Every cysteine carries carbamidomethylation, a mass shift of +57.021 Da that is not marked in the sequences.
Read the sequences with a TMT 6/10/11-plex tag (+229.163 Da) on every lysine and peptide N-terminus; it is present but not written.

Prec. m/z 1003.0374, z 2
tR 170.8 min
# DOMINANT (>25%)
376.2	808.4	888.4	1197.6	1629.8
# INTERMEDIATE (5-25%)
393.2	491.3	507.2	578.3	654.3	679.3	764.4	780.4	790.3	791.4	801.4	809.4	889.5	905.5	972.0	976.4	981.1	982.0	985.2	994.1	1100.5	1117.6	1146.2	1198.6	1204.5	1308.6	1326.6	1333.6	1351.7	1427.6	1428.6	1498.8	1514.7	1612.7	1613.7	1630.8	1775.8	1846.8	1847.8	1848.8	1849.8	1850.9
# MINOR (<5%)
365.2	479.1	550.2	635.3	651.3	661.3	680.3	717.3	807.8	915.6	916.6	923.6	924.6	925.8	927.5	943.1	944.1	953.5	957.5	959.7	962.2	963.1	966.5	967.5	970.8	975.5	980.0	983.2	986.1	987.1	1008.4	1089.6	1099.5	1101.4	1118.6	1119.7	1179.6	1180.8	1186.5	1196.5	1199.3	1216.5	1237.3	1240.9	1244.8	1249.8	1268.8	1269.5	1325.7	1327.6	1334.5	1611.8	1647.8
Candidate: YNATEPVISFYDK, probability 99%
PTMs: only the fixed ones
Monoisotopic mass: 2004.0610 Da
Mass error: -0.4 ppm
Explained intensity: 72%
Species: Mus musculus
Specificity: one end was not made by the enzyme
Assigned peaks: {"376.2": "y1", "491.3": "y2", "654.3": "y3", "801.4": "y4", "888.4": "y5", "1197.6": "y8", "1326.6": "y9", "1427.6": "y10", "1498.8": "y11", "393.2": "b1", "507.2": "b2", "578.3": "b3", "679.3": "b4", "808.4": "b5", "905.5": "b6", "1117.6": "b8", "1204.5": "b9", "1351.7": "b10", "1514.7": "b11", "1629.8": "b12", "1179.6": "y8-H2O", "1308.6": "y9-H2O", "661.3": "b4-H2O", "790.3": "b5-H2O", "1099.5": "b8-H2O", "1186.5": "b9-H2O", "1333.6": "b10-H2O", "1611.8": "b12-H2O", "365.2": "a1", "550.2": "a3", "651.3": "a4", "780.4": "a5", "1089.6": "a8", "1612.7": "y12 or b12-NH3", "994.1": "prec-H2O^2", "680.3": "b4 M+1", "809.4": "b5 M+1", "889.5": "y5 M+1", "1118.6": "b8 M+1", "1198.6": "y8 M+1", "1327.6": "y9 M+1", "1428.6": "y10 M+1", "1630.8": "b12 M+1"}

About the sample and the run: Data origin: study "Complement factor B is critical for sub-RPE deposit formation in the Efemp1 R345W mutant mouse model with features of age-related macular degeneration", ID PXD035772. The sample comes from Mus musculus. Whole eyes minus lens; reduction, alkylation, ethanol-chloroform precipitation, trypsin digestion, TMT11 labelling, pooled, high-pH reversed-phase fractionation into 12 fractions, SPS-MS3 on Orbitrap Fusion Lumos. The enzyme used for digestion was trypsin. Data were collected with CID fragmentation on Orbitrap Fusion Lumos. Expect fragment mass errors of up to 0.5 m/z.